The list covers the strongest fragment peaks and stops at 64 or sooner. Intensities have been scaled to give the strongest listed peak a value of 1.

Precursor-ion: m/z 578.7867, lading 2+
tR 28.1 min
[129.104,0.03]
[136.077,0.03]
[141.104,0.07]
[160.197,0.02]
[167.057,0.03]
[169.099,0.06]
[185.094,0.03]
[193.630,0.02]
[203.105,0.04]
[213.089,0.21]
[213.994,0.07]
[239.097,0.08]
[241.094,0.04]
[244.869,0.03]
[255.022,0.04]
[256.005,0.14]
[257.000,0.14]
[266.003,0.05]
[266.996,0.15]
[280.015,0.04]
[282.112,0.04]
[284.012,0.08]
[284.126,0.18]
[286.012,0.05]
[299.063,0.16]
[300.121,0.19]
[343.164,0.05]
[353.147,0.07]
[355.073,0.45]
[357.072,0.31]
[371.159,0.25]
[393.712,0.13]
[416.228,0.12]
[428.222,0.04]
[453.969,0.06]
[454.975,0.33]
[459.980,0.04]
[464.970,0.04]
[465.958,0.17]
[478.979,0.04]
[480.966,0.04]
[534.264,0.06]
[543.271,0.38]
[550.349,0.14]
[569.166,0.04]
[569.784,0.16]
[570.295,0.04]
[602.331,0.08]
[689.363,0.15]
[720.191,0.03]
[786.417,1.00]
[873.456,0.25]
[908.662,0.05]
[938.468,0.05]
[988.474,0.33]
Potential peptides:
1. APDSPSSVGRPS | 99%
Modified residues: none
Monoisotopic mass: 1155.5520 Da
Mass error: +5.9 ppm
Share of listed intensity explained: 56%
Cleavages seen: 8 of 11
Residues whose order the peaks leave open: S7-V8, G9-R10, P11-S12
Interpreted peaks: 786.417 [y8], 543.271 [y11++], 988.474 [y10], 371.159 [b4], 873.456 [y9], 213.089 [internal PD], 300.121 [internal PDS], 284.126 [b3], 569.784 [prec-H2O++], 689.363 [y7], 393.712 [y8++], 416.228 [y4], 602.331 [y6], 141.104 [a2], 353.147 [b4-H2O], 534.264 [y11-H2O++], 169.099 [b2], 343.164 [a4], 428.222 [y9-H2O++], 203.105 [y2], 282.112 [internal PDS-H2O], 185.094 [y2-H2O]

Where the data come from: Species sampled: Homo sapiens. Fragmented by HCD.